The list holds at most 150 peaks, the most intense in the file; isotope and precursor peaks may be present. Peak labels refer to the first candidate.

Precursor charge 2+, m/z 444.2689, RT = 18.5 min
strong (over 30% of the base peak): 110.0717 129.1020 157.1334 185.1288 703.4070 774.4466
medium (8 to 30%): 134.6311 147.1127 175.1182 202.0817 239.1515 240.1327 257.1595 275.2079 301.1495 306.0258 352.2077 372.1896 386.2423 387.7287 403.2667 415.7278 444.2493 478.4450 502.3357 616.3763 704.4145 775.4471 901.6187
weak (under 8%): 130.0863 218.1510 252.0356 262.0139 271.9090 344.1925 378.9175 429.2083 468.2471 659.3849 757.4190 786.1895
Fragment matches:
147.1127 y1 +K
275.2079 y2 +K
403.2667 y3 +Q
502.3357 y4 +V
616.3763 y5 +N
703.4070 y6 +S
352.2077 y6^2
774.4466 y7 +A
387.7287 y7^2
185.1288 b2 +IA
129.1020 y1-H2O
130.0863 y1-NH3
386.2423 y3-NH3
757.4190 y7-NH3
468.2471 b5-NH3
157.1334 a2
202.0817 internal SN
257.1595 internal QK
301.1495 internal SNV
372.1896 internal ASNV
429.2083 internal SNVQ
704.4145 y6+i
775.4471 y7+i
Assignment: IASNVQKK, 99%
PTMs: none; Elemental formula: C38H70N12O12; Explained intensity: 75%; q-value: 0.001; Source protein: Myc box-dependent-interacting protein 1 (BIN1, O00499); Organism: Homo sapiens; Precursor neutral mass: 886.523 Da; Residues the ladder does not order: none

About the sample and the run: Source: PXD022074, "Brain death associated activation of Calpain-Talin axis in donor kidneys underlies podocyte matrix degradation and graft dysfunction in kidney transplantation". Species sampled: Homo sapiens. Recorded for this sample: run type: fraction series; material: kidney cortex biopsy, pooled; fraction: gel slice 11. The sample was digested using trypsin. Data acquired on Q Exactive HF.